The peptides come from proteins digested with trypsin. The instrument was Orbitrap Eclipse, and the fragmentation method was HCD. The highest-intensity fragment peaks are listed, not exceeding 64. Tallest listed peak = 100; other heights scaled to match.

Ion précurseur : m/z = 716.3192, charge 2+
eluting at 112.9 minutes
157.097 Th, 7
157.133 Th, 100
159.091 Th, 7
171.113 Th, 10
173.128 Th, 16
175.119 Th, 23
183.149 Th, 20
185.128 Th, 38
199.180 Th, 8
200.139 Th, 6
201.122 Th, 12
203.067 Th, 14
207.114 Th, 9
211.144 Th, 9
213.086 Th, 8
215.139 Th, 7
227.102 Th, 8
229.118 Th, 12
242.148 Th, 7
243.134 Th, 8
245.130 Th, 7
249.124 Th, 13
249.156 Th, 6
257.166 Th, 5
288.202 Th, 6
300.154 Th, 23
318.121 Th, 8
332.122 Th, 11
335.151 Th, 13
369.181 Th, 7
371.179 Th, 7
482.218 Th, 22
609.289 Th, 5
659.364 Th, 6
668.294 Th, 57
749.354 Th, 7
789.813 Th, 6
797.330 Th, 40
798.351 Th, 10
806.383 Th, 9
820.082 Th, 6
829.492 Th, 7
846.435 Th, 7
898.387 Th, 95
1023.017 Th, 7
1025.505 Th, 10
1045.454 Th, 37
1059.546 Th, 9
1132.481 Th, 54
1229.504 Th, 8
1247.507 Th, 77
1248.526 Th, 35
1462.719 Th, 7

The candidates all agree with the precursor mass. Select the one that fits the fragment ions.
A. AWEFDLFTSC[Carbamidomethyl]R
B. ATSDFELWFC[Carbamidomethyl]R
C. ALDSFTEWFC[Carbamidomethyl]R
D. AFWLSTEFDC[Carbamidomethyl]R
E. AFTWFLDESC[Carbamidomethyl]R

Answer: C
Matches (b and y ions) = 2 for A, 4 for B, 11 for C, 2 for D and 2 for E.

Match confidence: high
Annotation: a2 (157.13), Imm-W (159.09), y1 (175.12), b2 (185.13), int. LD-CO (201.12), int. DS (203.07), int. LD (229.12), int. FT (249.12), b3 (300.15), y2-NH3 (318.12), y2 (335.15), b4-H2O (369.18), y3 (482.22), y4 (668.29), y5 (797.33), y6 (898.39), y7 (1045.45), y8 (1132.48), y9-H2O (1229.50), y9 (1247.51)